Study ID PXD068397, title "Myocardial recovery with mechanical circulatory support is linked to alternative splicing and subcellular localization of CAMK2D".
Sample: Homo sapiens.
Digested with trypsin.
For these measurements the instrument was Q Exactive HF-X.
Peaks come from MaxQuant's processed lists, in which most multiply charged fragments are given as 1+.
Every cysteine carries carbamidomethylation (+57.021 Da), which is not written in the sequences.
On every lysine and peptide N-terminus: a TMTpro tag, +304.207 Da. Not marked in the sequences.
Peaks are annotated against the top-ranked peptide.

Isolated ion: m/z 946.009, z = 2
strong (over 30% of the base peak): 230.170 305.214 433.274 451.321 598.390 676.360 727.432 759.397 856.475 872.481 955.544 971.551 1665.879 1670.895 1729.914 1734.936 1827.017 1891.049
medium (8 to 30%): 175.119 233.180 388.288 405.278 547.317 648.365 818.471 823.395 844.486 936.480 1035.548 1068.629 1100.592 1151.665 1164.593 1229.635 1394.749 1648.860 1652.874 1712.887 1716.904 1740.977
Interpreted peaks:
mz,ion
305.214,cleaved tag
405.278,a1
433.274,b1
451.321,y1
547.317,b2
598.390,y2
648.365,a3
676.360,b3
727.432,y3
759.397,b4-CH4SO
823.395,b4
856.475,y4
872.481,b5-CH4SO
936.480,b5
955.544,y5
971.551,b6-CH4SO
1035.548,b6
1068.629,y6
1100.592,b7-CH4SO
1151.665,y7-CH4SO
1164.593,b7
1229.635,b8-CH4SO
1394.749,y9-CH4SO
Proposed sequence: QNEM(ox)IVEEFK - 99%
PTMs: oxidation on M4 | Elemental formula: C71[13C]14H137N15[15N]4O26S | Calculated mass: 1890.0054 Da | Bonds covered: 9 of 9 | Source protein: Uveal autoantigen with coiled-coil domains and ankyrin repeats (UACA, Q9BZF9) | Organism: Homo sapiens